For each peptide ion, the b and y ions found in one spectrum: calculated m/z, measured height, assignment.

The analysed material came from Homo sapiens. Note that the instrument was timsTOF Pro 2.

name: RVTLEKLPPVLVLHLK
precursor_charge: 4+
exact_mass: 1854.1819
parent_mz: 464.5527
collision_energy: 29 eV
peaks:
  364.227: 10000  # b6 2+
  397.256: 7061  # y3
  420.769: 6860  # b7 2+
  469.295: 4509  # b8 2+
  470.309: 5786  # b4
  508.337: 7158  # y9 2+
  510.340: 4607  # y4
  567.356: 9116  # b10 2+
  599.351: 5688  # b5
  609.408: 5000  # y5
  722.492: 6763  # y6
  727.446: 6274  # b6
  840.530: 3921  # b7
  1015.666: 3235  # y9

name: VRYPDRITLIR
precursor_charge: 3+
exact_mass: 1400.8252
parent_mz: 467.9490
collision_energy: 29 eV
peaks:
  288.203: 6104  # y2
  386.264: 10000  # y6 2+
  394.214: 8477  # b6 2+
  401.287: 2881  # y3
  419.240: 7373  # b3
  443.777: 7036  # y7 2+
  492.303: 4575  # y8 2+
  501.280: 6694  # b8 2+
  502.335: 4492  # y4
  557.822: 2881  # b9 2+
  573.835: 9409  # y9 2+
  614.364: 7881  # b10 2+
  615.419: 7710  # y5
  631.320: 8223  # b5
  651.886: 6104  # y10 2+

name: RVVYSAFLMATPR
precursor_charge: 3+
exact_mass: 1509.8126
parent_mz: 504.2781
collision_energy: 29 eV
peaks:
  272.172: 1859  # y2
  338.692: 4050  # b6 2+
  355.245: 2231  # b3
  373.219: 3718  # y3
  418.228: 4050  # y7 2+
  444.257: 3223  # y4
  518.309: 2107  # b4
  575.297: 10000  # y5
  605.341: 2520  # b5
  628.329: 1942  # y11 2+
  676.378: 6279  # b6
  688.381: 4214  # y6
  823.446: 4133  # b7
  835.449: 2356  # y7
  906.487: 1240  # y8
  936.530: 3430  # b8
  993.519: 1405  # y9
  1067.571: 2603  # b9

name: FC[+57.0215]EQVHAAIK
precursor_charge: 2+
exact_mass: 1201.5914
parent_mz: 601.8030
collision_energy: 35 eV
peaks:
  260.197: 2773  # y2
  308.106: 2305  # b2
  331.234: 2539  # y3
  402.271: 3906  # y4
  437.149: 1836  # b3
  539.330: 3164  # y5
  565.208: 859  # b4
  638.398: 3242  # y6
  664.276: 2734  # b5
  766.457: 898  # y7
  801.335: 1836  # b6
  872.372: 1914  # b7
  895.500: 10000  # y8
  943.409: 2930  # b8
  1055.530: 4805  # y9
  1056.493: 1719  # b9

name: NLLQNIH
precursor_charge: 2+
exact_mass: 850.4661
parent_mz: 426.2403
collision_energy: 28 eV
peaks:
  228.134: 6094  # b2
  269.161: 4768  # y2
  383.204: 6489  # y3
  469.277: 3774  # b4
  511.262: 4834  # y4
  624.346: 10000  # y5
  737.430: 1259  # y6

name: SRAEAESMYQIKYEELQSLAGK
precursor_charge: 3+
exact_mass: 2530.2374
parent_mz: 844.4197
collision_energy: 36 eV
peaks:
  431.690: 9575  # b8 2+
  475.287: 10000  # y5
  569.293: 3645  # y10 2+
  603.346: 3728  # y6
  633.340: 4321  # y11 2+
  689.882: 7202  # y12 2+
  697.840: 5591  # b12 2+
  731.332: 3899  # b7
  862.372: 5850  # b8
  974.515: 5508  # y9
  1025.436: 4238  # b9
  1137.579: 3560  # y10
  1153.494: 1949  # b10
  1193.073: 5425  # b21 2+
  1265.674: 5254  # y11
  1266.578: 3728  # b11

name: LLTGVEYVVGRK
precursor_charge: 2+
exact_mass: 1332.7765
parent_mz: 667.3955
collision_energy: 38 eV
peaks:
  328.223: 4182  # b3
  360.235: 4248  # y3
  385.245: 6665  # b4
  459.304: 4968  # y4
  558.372: 5361  # y5
  613.356: 6143  # b6
  721.436: 3005  # y6
  776.419: 3464  # b7
  850.478: 10000  # y7
  875.487: 3594  # b8
  949.547: 6338  # y8
  1006.568: 4509  # y9
  1107.616: 6797  # y10
  1187.678: 2288  # b11
  1220.700: 2615  # y11

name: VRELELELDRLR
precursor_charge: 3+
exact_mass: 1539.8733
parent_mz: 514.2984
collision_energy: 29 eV
peaks:
  336.711: 7417  # y5 2+
  385.219: 3953  # b3
  444.304: 4517  # y3
  457.775: 4919  # y7 2+
  498.303: 3872  # b4
  522.296: 5000  # y8 2+
  578.838: 6611  # y9 2+
  627.346: 7095  # b5
  672.415: 10000  # y5
  740.430: 3467  # b6
  869.473: 6694  # b7
  982.557: 5244  # b8
  1097.584: 2661  # b9
  1156.668: 3872  # y9

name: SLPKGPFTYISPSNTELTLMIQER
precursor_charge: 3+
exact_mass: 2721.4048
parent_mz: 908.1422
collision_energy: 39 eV
peaks:
  432.220: 7114  # y3
  545.304: 10000  # y4
  596.324: 9424  # b11 2+
  676.345: 5864  # y5
  789.429: 4712  # y6
  828.461: 4807  # b8
  860.433: 5479  # b16 2+
  890.476: 9038  # y7
  916.975: 7886  # b17 2+
  991.525: 2981  # b9
  1003.560: 3750  # y8
  1089.561: 8848  # b20 2+
  1104.609: 4519  # b10
  1132.603: 4231  # y9
  1191.641: 1827  # b11
  1233.651: 4424  # y10
  1531.778: 3364  # y13

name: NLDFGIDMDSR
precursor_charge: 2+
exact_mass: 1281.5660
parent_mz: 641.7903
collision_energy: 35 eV
peaks:
  228.134: 5664  # b2
  262.151: 3750  # y2
  508.218: 4412  # y4
  547.251: 4192  # b5
  623.245: 5220  # y5
  660.335: 2059  # b6
  736.329: 1691  # y6
  793.351: 7500  # y7
  940.419: 10000  # y8
  1055.446: 4485  # y9
  1108.462: 3750  # b10

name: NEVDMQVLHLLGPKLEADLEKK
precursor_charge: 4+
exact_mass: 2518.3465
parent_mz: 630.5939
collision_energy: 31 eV
peaks:
  343.161: 3958  # b3
  517.334: 1927  # y4
  585.840: 6040  # y10 2+
  614.351: 2969  # y11 2+
  670.893: 5103  # y12 2+
  703.398: 2812  # y6
  717.287: 2291  # b6
  795.964: 10000  # y14 2+
  816.356: 2344  # b7
  832.441: 3958  # y7
  852.506: 4167  # y15 2+
  945.525: 3906  # y8
  966.070: 4895  # y17 2+
  1002.017: 4895  # b18 2+
  1031.590: 3699  # y18 2+
  1089.104: 3489  # y19 2+
  1227.694: 2084  # y11

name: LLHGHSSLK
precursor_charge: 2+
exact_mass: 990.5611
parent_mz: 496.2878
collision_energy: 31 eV
peaks:
  347.229: 7524  # y3
  364.234: 6733  # b3
  434.261: 9604  # y4
  558.315: 8120  # b5
  571.320: 6436  # y5
  628.341: 10000  # y6
  732.379: 7622  # b7
  765.400: 6831  # y7
  845.463: 891  # b8
  878.484: 6636  # y8

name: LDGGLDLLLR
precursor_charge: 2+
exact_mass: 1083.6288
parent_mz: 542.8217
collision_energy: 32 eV
peaks:
  286.140: 9263  # b3
  343.161: 8105  # b4
  401.287: 2316  # y3
  514.371: 6104  # y4
  571.272: 5791  # b6
  629.398: 7788  # y5
  742.482: 3579  # y6
  799.504: 7368  # y7
  856.525: 10000  # y8
  971.552: 6104  # y9